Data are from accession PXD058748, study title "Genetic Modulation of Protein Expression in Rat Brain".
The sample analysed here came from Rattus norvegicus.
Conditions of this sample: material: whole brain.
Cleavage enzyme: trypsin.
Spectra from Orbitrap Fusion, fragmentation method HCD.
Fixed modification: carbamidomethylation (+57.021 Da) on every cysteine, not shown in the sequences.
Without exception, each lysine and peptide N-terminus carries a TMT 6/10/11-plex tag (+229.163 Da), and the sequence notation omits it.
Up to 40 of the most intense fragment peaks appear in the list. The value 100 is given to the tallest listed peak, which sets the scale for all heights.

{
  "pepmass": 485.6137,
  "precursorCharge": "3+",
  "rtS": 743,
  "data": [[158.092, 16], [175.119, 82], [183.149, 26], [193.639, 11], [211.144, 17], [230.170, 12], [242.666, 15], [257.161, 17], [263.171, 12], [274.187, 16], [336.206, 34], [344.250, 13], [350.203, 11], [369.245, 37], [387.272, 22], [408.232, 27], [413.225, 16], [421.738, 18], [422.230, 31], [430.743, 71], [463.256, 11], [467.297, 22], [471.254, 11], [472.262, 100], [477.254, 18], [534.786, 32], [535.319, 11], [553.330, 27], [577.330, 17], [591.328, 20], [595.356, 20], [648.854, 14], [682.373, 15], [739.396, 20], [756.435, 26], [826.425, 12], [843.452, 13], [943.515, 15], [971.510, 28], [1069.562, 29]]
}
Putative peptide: RPSEGSQPLVR
Reliability: 99%
PTMs: only the fixed ones; Formula: C59[13C]4H108N19[15N]O19; Monoisotopic mass: 1453.8204 Da; Precursor mass error: -0.8 ppm; Share of listed intensity explained: 58%; Bond coverage: 7 of 10; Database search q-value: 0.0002; Measured neutral mass: 1453.819 Da; Order not shown by the fragments: P2-E4, G5-S6
Assignments: y1 175.119, y2 274.187, y3 387.272, y4^2 242.666, y10 1069.562, b1^2 193.639, b4^2 350.203, b6 843.452, b6^2 422.230, b7 971.510, b8^2 534.786, b9^2 591.328, y1-NH3 158.092, y2-NH3 257.161, y4-NH3 467.297, y5-NH3 595.356, b3-NH3 553.330, b4-NH3 682.373, b5-NH3 739.396, b6-NH3 826.425, b6-H2O^2 413.225, b7-H2O^2 477.254, a7 943.515, internal-PL-CO 183.149, internal-PL 211.144, whole tag 230.170